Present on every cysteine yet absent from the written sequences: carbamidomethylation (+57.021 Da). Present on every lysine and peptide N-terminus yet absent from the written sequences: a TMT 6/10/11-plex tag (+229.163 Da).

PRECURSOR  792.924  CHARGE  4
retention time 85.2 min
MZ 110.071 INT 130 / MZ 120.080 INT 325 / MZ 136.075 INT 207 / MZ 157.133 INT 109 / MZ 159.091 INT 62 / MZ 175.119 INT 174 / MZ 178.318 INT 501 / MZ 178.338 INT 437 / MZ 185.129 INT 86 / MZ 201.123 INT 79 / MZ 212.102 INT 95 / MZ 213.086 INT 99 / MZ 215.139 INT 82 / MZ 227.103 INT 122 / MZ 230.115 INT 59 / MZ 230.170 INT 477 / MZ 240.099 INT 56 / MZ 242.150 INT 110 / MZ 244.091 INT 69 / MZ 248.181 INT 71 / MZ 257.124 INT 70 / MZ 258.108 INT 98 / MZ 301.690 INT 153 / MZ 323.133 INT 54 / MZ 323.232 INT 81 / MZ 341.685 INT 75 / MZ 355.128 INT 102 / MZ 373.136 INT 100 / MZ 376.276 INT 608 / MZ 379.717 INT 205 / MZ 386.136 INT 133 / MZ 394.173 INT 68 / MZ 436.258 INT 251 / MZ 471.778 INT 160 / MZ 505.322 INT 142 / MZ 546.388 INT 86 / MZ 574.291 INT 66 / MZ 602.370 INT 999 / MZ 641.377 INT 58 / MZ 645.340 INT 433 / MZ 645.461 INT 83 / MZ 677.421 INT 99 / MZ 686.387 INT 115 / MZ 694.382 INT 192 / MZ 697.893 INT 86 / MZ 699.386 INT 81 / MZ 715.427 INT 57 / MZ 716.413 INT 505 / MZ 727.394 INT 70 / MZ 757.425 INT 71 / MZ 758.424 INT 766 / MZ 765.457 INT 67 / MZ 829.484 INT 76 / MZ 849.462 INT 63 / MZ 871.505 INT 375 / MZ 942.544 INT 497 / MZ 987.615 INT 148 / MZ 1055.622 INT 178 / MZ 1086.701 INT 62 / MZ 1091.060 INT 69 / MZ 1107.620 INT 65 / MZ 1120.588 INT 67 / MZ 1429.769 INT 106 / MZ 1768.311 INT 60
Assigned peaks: 376.276 = y1; 505.322 = y2; 602.370 = y3; 301.690 = y3++; 716.413 = y4; 645.340 = b5; 758.424 = b6; 871.505 = b7; 942.544 = b8; 1055.622 = b9; 699.386 = y4-NH3; 157.133 = int AL-CO; 185.129 = int AL; 212.102 = int NP; 227.103 = int PE; 230.115 = int QT; 240.099 = int QE-H2O; 242.150 = int LQ; 244.091 = int DQ; 257.124 = int QQ; 258.108 = int QE; 373.136 = int QED; 230.170 = tag ion
Best candidate: EAGSALLALQQTALQEDQENINPEK
Confidence: good
Modified residues: only the fixed ones
Theoretical neutral mass: 3167.6716 Da
Share of listed intensity explained: 55%
Backbone bonds with an ion: 9 of 24
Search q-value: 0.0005
Protein: Cyclin-A2 (CCNA2, P20248)
Location: 13-37
Protein's organism: Homo sapiens

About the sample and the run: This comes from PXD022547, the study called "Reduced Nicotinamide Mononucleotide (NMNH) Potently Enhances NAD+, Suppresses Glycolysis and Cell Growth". The sample was obtained from Homo sapiens. Sample conditions: material: cultured cells. enzyme=trypsin. Instrument and fragmentation method: Orbitrap Fusion Lumos, HCD.